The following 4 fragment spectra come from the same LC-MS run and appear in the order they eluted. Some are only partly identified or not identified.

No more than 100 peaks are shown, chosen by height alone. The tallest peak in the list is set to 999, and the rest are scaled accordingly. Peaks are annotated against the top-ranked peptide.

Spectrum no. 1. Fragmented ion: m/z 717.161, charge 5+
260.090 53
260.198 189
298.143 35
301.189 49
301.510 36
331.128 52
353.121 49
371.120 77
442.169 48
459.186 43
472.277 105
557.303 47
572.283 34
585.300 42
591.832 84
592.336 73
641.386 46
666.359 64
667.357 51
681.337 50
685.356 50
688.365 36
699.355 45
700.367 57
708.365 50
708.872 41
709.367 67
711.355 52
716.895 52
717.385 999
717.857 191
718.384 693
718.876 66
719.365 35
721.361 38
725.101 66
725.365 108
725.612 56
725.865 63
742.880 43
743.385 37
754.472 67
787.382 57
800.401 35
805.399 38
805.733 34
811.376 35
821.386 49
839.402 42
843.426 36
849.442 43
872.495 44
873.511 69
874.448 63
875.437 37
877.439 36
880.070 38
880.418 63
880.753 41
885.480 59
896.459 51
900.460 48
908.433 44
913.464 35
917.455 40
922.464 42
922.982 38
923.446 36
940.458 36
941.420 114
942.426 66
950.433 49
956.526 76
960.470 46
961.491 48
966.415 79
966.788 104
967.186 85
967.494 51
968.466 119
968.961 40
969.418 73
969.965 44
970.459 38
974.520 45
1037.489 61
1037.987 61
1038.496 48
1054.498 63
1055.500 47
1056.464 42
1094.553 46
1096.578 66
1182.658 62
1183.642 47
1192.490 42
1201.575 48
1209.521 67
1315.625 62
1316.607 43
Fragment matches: 260.198 (y2+ +IK), 472.277 (y4+ +PD), 666.359 (y5+ +H[Carbamidomethyl]), 941.420 (y7+ +C[Carbamidomethyl]D), 1054.498 (y8+ +I), 1201.575 (y9+ +F), 1315.625 (y10+ +N), 940.458 (y15++), 1037.489 (y17++ +HG), 805.399 (y20+++ +NII), 557.303 (b5+), 685.356 (b7+ +GA), 843.426 (b24+++), 880.418 (b9-NH3+), 667.357 (y5+ M+1), 805.733 (y20+++ M+1), 942.426 (y7+ M+1), 1037.987 (y17++ M+1), 1038.496 (y17++ M+2), 1055.500 (y8+ M+1)
Proposed peptide: LLQDSGAPDGTLNIIHGQHEAVNFIC[Carbamidomethyl]DH[Carbamidomethyl]PDIK (about even)

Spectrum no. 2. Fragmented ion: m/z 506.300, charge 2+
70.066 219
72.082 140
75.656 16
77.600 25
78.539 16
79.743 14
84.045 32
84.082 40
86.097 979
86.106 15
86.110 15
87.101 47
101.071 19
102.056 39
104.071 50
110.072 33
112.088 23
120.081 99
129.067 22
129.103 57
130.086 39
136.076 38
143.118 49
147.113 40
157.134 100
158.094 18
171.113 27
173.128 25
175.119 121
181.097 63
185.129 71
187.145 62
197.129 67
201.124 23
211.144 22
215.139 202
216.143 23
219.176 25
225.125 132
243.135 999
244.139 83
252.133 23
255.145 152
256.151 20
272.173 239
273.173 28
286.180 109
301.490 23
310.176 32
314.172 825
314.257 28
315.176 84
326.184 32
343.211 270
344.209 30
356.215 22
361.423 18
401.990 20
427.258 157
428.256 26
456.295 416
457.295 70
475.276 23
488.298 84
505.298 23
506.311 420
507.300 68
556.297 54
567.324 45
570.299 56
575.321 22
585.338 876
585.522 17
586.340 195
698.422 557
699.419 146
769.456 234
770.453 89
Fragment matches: 175.119 (y1+ +R), 272.173 (y2+ +P), 343.211 (y3+ +A), 456.295 (y4+ +L), 585.338 (y5+ +E), 698.422 (y6+ +I), 769.456 (y7+ +A), 243.135 (b2+ +[Formyl]-TL), 314.172 (b3+ +A), 427.258 (b4+ +I), 556.297 (b5+ +E), 158.094 (y1-NH3+), 255.145 (y2-NH3+), 326.184 (y3-NH3+), 567.324 (y5-H2O+), 225.125 (b2-H2O+), 102.056 (a1+), 215.139 (a2+), 286.180 (a3+), 157.134 (int. LA-CO), 185.129 (int. LA), 70.066 (Imm-P), 84.045 (Imm-E-H2O), 86.097 (Imm-L/I), 112.088 (Imm-R-NH3), 87.101 (Imm-L/I M+1), 216.143 (a2+ M+1), 244.139 (b2+ M+1), 256.151 (y2-NH3+ M+1), 315.176 (b3+ M+1), 457.295 (y4+ M+1), 586.340 (y5+ M+1), 770.453 (y7+ M+1)
Proposed peptide: [Formyl]-TLAIELAPR (highly likely)
Monoisotopic mass: 1010.5760 Da
Cleavages seen: 7 of 8

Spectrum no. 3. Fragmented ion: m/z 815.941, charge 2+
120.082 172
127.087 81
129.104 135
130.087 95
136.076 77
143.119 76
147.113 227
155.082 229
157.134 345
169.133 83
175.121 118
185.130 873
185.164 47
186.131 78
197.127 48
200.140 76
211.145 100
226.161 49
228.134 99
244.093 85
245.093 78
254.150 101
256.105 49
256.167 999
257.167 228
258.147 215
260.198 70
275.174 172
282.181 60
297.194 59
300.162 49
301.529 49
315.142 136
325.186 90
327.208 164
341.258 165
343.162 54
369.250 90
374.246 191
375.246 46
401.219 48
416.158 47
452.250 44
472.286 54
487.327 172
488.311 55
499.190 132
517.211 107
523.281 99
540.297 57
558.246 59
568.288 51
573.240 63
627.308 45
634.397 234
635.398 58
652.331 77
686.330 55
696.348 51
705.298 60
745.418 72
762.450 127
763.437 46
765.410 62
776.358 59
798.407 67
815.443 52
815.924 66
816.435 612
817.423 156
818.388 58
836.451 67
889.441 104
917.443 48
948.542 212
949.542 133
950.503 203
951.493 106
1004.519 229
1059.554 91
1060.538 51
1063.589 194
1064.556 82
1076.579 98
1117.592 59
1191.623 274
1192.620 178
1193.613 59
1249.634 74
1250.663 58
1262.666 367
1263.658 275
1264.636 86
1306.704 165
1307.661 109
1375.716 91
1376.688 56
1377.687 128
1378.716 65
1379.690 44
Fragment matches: 147.113 (y1+ +K), 275.174 (y2+ +Q), 652.331 (y5+ +E[Methyl]AY), 765.410 (y6+ +L), 836.451 (y7+ +A), 950.503 (y8+ +N), 1063.589 (y9+ +I), 1249.634 (y10+ +W), 1306.704 (y11+ +G), 155.082 (b2+ +GP), 254.150 (b3+ +V), 325.186 (b4+ +A), 568.288 (b6+ +GW), 129.104 (y1-H2O+), 130.087 (y1-NH3+), 258.147 (y2-NH3+), 523.281 (y9-H2O++), 127.087 (a2+), 297.194 (a4+), 540.297 (a6+), 136.076 (Imm-Y)
Proposed peptide: GPVAGWINALE[Methyl]AYQK (less likely)

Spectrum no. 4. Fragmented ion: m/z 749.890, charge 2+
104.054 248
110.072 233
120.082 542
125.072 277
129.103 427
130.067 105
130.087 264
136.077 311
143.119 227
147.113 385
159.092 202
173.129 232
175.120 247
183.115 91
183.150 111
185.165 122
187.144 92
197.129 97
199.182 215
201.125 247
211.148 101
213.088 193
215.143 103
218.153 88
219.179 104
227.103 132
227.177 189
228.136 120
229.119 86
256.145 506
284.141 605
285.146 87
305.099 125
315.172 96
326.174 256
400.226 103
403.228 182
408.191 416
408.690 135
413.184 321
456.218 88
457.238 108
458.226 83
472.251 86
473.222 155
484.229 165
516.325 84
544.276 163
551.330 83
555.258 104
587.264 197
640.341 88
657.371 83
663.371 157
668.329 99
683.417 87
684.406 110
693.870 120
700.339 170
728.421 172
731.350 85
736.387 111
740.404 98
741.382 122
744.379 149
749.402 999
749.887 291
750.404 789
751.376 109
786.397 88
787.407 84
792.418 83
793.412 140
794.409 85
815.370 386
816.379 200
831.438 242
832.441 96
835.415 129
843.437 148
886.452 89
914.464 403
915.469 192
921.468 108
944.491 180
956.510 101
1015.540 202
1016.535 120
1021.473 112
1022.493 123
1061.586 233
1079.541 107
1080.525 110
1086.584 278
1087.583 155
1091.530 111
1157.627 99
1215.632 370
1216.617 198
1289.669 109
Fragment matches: 147.113 (y1+ +K), 457.238 (y3+ +YF), 544.276 (y4+ +S), 657.371 (y5+ +L), 744.379 (y6+ +S), 831.438 (y7+ +S), 944.491 (y8+ +L), 1015.540 (y9+ +A), 1086.584 (y10+ +A), 1215.632 (y11+ +E), 284.141 (b2+ +PW), 413.184 (b3+ +E), 484.229 (b4+ +A), 555.258 (b5+ +A), 668.329 (b6+ +L), 129.103 (y1-H2O+), 130.087 (y1-NH3+), 640.341 (y5-NH3+), 256.145 (a2+), 741.382 (p-NH3++), 749.887 (p++), 120.082 (Imm-F), 136.077 (Imm-Y), 159.092 (Imm-W), 285.146 (b2+ M+1), 832.441 (y7+ M+1), 1016.535 (y9+ M+1), 1087.583 (y10+ M+1)
Proposed peptide: PWEAALSSLSYFK (almost certain)
Monoisotopic mass: 1497.7504 Da
Cleavages seen: 10 of 12
From protein: Aminopeptidase N (ANPEP, P15144)

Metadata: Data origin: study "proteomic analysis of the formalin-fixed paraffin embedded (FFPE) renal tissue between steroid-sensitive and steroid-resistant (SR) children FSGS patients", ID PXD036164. Sample from Homo sapiens. Pediatric focal segmental glomerulosclerosis patients were compared by steroid response to find proteins and pathways linked to steroid resistance. Formalin-fixed paraffin-embedded renal biopsies from steroid-sensitive and steroid-resistant patients were profiled by label-free LC-MS/MS proteomics. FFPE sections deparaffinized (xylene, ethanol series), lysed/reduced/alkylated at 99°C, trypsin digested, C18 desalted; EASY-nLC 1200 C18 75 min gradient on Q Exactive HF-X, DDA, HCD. Recorded for this sample: material: kidney biopsy, formalin-fixed paraffin-embedded; clinical group: focal segmental glomerulosclerosis (children). Peptides were generated by digestion with trypsin. Fragmentation type: HCD.